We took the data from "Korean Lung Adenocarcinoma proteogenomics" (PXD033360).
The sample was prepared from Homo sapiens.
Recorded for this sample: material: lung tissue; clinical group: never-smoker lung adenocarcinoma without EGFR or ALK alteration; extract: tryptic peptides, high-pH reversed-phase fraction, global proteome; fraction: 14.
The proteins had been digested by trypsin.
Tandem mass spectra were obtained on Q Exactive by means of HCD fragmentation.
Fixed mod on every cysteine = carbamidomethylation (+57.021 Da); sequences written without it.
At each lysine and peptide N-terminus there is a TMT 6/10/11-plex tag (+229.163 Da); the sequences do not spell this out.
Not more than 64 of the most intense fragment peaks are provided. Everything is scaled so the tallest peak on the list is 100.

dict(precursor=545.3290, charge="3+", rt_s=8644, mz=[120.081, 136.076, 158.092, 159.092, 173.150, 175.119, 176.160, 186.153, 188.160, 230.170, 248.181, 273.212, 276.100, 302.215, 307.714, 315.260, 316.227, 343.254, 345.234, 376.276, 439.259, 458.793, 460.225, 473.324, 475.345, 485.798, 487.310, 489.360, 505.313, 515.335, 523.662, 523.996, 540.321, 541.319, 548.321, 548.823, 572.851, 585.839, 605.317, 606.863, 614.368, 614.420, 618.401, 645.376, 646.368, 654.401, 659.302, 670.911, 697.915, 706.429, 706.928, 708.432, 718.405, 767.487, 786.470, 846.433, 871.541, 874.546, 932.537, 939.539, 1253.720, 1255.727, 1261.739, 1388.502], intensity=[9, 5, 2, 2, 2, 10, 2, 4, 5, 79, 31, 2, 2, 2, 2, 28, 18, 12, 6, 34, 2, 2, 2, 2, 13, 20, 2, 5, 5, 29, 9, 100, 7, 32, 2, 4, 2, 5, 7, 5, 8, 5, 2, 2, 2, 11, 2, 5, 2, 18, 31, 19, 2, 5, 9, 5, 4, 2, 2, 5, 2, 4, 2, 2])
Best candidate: IM[Oxidation]DLLGDRVK
Confidence: 99%
Alternative assignments: -
PTMs: oxidation on M2; Molecular formula: C66[13C]8H130N16[15N]2O20S; Calculated monoisotopic mass: 1632.9639 Da; Mass error: +0.8 ppm; Share of listed intensity explained: 61%; Cleavages seen: 7 of 9; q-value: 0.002; From protein: Amine oxidase [flavin-containing] B (MAOB, P27338); Taxon: Homo sapiens; Neutral mass: 1632.965 Da
Ions assigned:
524.00 → precursor-CH4SO+++
230.17 → whole tag
376.28 → y1
541.32 → b3-CH4SO
515.34 → y7++
315.26 → a1
316.23 → y3++
475.35 → y2
343.25 → b1
654.40 → b4-CH4SO
786.47 → y5-NH3
614.37 → y9-CH4SO++
605.32 → b3
939.54 → b7-CH4SO
767.49 → b5-CH4SO
614.42 → y3-NH3
572.85 → y8++
458.79 → y6++
646.37 → y9++
718.41 → b4
307.71 → y3-NH3++